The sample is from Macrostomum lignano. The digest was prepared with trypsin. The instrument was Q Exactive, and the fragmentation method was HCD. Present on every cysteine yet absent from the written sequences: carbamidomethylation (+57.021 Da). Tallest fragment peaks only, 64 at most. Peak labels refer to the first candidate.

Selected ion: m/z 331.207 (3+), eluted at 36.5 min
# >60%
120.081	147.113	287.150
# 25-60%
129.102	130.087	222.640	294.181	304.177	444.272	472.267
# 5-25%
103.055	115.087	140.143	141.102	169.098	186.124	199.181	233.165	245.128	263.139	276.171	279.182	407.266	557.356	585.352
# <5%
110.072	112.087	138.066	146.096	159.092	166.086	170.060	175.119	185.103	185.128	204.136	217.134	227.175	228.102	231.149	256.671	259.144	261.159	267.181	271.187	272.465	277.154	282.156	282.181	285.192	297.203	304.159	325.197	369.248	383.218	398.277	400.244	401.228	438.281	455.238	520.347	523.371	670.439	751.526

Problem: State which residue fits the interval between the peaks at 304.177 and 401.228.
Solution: It works out to 97.051, which fits proline (P) (residue mass 97.053).

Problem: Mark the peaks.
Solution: y1 +K at 147.113, y2 +F at 294.181, y3 +I at 407.266, y3++ at 204.136, y4 +L at 520.347, b2 +FR at 304.177, b3 +P at 401.228, b4 +A at 472.267, b5 +L at 585.352, y1-H2O at 129.102, y1-NH3 at 130.087, y2-H2O at 276.171, y2-NH3 at 277.154, b2-NH3 at 287.150, b3-H2O at 383.218, b4-NH3 at 455.238, a4 at 444.272, a5 at 557.356, int(PA-CO) at 141.102, int(PA) at 169.098, int(AL) at 185.128, int(LI-CO) at 199.181, int(LI) at 227.175, int(IF-CO) at 233.165, int(IF) at 261.159, int(PAL) at 282.181, int(RPA) at 325.197, int(RPAL) at 438.281, immonium R-NH3 at 112.087, immonium F at 120.081

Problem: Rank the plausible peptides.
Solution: FRPALIFK 0.99

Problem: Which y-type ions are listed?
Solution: y1, y2, y3 and y4.

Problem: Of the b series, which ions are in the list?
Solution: b2, b3, b4 and b5.